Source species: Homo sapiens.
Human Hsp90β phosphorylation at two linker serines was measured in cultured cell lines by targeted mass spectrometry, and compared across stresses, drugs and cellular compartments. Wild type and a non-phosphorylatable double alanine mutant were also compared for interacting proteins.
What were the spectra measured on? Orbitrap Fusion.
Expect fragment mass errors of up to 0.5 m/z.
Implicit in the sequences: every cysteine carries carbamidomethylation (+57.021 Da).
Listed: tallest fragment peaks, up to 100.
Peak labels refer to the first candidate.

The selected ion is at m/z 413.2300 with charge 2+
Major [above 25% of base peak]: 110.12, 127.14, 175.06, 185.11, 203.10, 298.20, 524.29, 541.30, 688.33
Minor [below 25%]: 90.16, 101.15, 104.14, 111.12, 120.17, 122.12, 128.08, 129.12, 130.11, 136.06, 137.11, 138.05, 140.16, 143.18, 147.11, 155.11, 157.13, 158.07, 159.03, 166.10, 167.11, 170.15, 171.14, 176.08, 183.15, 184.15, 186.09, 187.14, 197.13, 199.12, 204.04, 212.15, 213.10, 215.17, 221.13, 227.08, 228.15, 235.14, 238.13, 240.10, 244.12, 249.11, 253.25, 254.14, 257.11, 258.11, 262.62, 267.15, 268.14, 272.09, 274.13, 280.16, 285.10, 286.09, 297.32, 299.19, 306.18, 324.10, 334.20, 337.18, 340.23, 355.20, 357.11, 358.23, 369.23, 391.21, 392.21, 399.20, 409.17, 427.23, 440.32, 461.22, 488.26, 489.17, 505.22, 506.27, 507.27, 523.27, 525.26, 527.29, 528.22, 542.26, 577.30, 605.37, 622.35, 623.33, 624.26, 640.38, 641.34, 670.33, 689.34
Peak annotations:
ion	m/z
y1	185.11
y2	298.20
y3	427.23
y4	524.29
y4++	262.62
b2	203.10
b4	399.20
y1-H2O	167.11
y2-H2O	280.16
y4-H2O	506.27
y5-H2O	605.37
a2	175.06
a3	274.13
y5 or b6-H2O	623.33
y4 isotope	525.26
Assignment: AMVPELR[+10.0083] (confidence 0.99)
Modified residues: a heavy SILAC label on R7
Monoisotopic mass: 824.4454 Da
Protein: Pre-mRNA-splicing factor ATP-dependent RNA helicase DHX16 (DHX16, O60231)
Protein positions: 221-227
Species: Homo sapiens
Residues whose order the peaks leave open: A1-M2